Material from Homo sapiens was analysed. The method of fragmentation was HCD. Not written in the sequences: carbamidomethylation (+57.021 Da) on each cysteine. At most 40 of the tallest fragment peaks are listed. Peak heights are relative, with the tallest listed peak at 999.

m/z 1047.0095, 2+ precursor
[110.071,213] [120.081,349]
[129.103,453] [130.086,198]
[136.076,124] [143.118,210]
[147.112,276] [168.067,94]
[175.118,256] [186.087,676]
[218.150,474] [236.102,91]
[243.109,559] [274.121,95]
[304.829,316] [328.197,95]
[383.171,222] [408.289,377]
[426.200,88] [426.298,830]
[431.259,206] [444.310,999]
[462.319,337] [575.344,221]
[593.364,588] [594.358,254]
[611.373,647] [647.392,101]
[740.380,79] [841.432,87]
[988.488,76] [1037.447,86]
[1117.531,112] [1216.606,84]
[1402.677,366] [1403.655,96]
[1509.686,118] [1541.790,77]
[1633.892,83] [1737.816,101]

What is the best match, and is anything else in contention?
NAGISTFGEVEFTSLETYK - 99%

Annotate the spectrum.
  120.081 immonium F
  129.103 y1-H2O
  130.086 y1-NH3
  136.076 immonium Y
  147.112 y1
  186.087 b2
  243.109 b3
  426.200 b5-NH3
  740.380 y6
  841.432 y7
  988.488 y8
  1117.531 y9
  1216.606 y10
  1402.677 y12
  1737.816 y15

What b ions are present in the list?
b2 and b3.

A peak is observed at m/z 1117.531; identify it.
mz=1117.531; ion=y9; description=the last 9 residues (EFTSLETYK), charge 1+